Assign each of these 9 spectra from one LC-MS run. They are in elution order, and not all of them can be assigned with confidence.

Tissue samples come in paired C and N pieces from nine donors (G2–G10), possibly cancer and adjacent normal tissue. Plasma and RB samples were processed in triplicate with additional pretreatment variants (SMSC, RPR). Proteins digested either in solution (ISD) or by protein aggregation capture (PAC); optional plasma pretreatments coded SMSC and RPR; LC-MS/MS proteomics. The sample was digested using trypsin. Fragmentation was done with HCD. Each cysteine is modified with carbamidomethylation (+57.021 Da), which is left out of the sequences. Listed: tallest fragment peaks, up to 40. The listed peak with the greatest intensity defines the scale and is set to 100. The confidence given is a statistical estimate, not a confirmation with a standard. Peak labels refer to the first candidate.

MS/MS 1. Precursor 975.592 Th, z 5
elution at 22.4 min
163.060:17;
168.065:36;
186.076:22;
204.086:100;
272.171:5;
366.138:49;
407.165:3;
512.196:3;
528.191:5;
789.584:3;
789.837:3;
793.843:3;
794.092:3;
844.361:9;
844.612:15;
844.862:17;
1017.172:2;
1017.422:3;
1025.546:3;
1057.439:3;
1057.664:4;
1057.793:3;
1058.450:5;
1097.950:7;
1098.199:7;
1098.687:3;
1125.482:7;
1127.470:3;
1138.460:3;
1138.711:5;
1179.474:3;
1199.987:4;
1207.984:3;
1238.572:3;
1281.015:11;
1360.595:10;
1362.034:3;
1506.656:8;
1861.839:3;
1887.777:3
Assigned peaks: -
Suggested sequence: no peptide assigned

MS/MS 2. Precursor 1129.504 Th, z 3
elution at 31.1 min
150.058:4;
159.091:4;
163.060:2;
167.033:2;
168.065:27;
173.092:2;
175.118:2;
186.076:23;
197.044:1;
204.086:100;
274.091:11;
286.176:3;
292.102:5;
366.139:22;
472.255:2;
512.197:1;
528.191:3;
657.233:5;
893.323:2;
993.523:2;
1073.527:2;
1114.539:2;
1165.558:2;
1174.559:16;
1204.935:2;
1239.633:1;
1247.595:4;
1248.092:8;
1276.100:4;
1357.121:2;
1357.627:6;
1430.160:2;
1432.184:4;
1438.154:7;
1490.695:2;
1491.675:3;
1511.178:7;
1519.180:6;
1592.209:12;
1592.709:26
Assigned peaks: imm. W = 159.091; HexNAc-2H2O = 168.065; b2+ = 173.092; y1+ = 175.118; HexNAc-H2O = 186.076; HexNAc = 204.086; b3+ = 286.176; HexHexNAc = 366.139; b4+ = 472.255; HexHexNAcFuc = 512.197; Hex2HexNAc = 528.191; Y1++ = 1174.559; Y1+Fuc++ = 1247.595; Y1+Fuc++ iso1 = 1248.092; Y2++ = 1276.100; Y3++ = 1357.121; Y3++ iso1 = 1357.627; Y4++ = 1438.154; Y5++ = 1519.180
Suggested sequence: TALWVATDHNMDNTSTVLR with an N-glycan of about 1241 Da, composition not settled
Estimated confidence: 90%

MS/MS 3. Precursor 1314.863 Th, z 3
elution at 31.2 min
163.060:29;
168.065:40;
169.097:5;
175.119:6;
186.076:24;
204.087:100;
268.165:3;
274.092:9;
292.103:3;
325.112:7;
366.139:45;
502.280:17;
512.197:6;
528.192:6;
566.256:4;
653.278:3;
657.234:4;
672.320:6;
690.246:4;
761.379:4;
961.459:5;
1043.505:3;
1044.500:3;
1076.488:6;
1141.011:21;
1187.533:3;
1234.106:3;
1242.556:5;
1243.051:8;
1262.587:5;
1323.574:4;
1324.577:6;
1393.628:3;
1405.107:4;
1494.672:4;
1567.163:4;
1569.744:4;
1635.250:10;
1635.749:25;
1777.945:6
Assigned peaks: HexNAc-2H2O = 168.065; y1+ = 175.119; HexNAc-H2O = 186.076; HexNAc = 204.087; HexHexNAc = 366.139; y4+ = 502.280; Hex2HexNAc = 528.192; b6-H2O+ = 566.256; y6+ = 761.379; y8+ = 961.459; y9+ = 1076.488; Y1++ = 1141.011; Y2++ = 1242.556; Y2++ iso1 = 1243.051; y11+ = 1262.587; Y3++ = 1323.574; y12+ = 1393.628; y13+ = 1494.672
Suggested sequence: EPGSNVTMSVDAECVPMVR, glycosylated (about 1865 Da of glycan, composition uncertain)
Estimated confidence: 90%

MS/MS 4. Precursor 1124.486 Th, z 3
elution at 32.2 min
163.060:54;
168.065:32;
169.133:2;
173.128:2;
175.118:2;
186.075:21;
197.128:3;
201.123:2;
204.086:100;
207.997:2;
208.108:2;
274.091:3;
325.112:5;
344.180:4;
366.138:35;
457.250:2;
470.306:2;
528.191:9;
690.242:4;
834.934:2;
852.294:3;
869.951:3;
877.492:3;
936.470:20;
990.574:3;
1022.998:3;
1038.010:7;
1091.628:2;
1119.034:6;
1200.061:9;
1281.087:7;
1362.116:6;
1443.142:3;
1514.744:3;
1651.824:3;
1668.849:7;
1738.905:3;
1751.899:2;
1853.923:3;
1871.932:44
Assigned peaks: HexNAc-2H2O = 168.065; a2+ = 173.128; HexNAc-H2O = 186.075; b2+ = 201.123; HexNAc = 204.086; HexHexNAc = 366.138; b4+ = 470.306; Hex2HexNAc = 528.191; Y0++ = 834.934; b7+ = 877.492; Y1++ = 936.470; b8+ = 990.574; Y2++ = 1038.010; b9+ = 1091.628; Y3++ = 1119.034; Y4++ = 1200.061; Y5++ = 1281.087; Y0+ = 1668.849; Y1+ = 1871.932
Suggested sequence: TVIRPFYLTNSSGVD with an N-glycan of about 1703 Da, composition not settled
Estimated confidence: 90%

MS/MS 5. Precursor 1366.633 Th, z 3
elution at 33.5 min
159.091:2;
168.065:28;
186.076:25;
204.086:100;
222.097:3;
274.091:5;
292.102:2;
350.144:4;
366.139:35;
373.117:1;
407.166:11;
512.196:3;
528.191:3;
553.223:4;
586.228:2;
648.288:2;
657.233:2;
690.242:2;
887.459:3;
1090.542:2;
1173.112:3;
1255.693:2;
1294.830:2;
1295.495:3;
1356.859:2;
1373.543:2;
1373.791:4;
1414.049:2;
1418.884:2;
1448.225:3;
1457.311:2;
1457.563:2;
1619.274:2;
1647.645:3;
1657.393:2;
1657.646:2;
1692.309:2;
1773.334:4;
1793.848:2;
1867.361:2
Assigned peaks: -
Suggested sequence: unassigned

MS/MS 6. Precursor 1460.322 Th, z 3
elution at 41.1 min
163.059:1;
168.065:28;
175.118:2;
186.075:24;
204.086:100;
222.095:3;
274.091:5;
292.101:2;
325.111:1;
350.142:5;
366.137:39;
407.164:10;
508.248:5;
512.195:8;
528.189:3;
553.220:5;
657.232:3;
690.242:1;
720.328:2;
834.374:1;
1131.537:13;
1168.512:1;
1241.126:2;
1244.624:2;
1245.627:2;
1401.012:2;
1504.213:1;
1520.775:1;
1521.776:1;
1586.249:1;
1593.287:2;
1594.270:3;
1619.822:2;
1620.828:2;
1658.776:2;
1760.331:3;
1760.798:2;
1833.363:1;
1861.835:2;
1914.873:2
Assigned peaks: -
Suggested sequence: no reliable match

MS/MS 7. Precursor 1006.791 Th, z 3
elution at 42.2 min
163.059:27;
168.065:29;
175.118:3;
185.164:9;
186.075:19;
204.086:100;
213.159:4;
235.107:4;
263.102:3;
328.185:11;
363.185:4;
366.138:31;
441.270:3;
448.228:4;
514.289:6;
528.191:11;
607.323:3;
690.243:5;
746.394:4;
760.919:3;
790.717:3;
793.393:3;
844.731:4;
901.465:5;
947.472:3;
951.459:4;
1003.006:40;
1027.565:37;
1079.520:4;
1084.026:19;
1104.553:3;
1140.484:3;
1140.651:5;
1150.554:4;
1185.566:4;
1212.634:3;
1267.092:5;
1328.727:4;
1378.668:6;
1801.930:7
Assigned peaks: HexNAc-2H2O = 168.065; a2+ = 185.164; HexNAc-H2O = 186.075; HexNAc = 204.086; b2+ = 213.159; b3+ = 328.185; y3+ = 363.185; HexHexNAc = 366.138; b4+ = 441.270; Hex2HexNAc = 528.191; Y3+++ = 790.717; Y4+++ = 844.731; Y0++ = 901.465; y9+ = 947.472; Y1++ = 1003.006; Y2++ = 1104.553; Y3++ = 1185.566; b11+ = 1212.634; Y0+ = 1801.930
Suggested sequence: VIDLWDLAQSAN[Glycan:HexNAc2Hex5]LTDK
Estimated confidence: 90%
Chemical formula: C126H204N22O62
Matched intensity: 66%
Order taken from the database: V1-I2, W5-L7, A8-A11, N12-L13, T14-K16

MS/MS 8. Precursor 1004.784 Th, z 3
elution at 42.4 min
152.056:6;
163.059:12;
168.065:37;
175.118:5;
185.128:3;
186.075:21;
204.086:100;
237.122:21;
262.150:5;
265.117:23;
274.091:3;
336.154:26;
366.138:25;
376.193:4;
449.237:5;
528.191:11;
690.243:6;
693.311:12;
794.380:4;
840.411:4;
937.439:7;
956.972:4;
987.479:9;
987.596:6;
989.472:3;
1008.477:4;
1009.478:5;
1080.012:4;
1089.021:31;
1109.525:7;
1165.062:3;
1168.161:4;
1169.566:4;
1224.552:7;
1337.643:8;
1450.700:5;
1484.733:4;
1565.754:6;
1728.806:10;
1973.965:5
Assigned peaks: HexNAc-2H2O = 168.065; y1+ = 175.118; int. AI = 185.128; HexNAc-H2O = 186.075; HexNAc = 204.086; a2+ = 237.122; y2+ = 262.150; b2+ = 265.117; b3+ = 336.154; HexHexNAc = 366.138; y3+ = 376.193; b4+ = 449.237; Hex2HexNAc = 528.191; b7+ = 840.411; Y0++ = 987.479; Y1++ = 1089.021; b10+ = 1169.566; b13+ = 1484.733; Y0+ = 1973.965
Suggested sequence: TYAIYDLLDTAMINNSR, glycosylated (about 1038 Da of glycan, composition uncertain)
Estimated confidence: 90%

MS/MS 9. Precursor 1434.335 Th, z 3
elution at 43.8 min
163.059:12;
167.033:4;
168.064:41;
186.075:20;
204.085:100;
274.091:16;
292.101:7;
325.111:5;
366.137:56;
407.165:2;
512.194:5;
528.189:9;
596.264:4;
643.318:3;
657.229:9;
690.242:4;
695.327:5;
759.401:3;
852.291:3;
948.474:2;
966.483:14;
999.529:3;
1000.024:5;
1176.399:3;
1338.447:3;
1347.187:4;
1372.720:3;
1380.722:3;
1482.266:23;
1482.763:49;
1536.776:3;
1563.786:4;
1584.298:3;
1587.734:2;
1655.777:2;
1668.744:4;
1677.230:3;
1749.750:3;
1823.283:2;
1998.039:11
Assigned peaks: -
Suggested sequence: no reliable match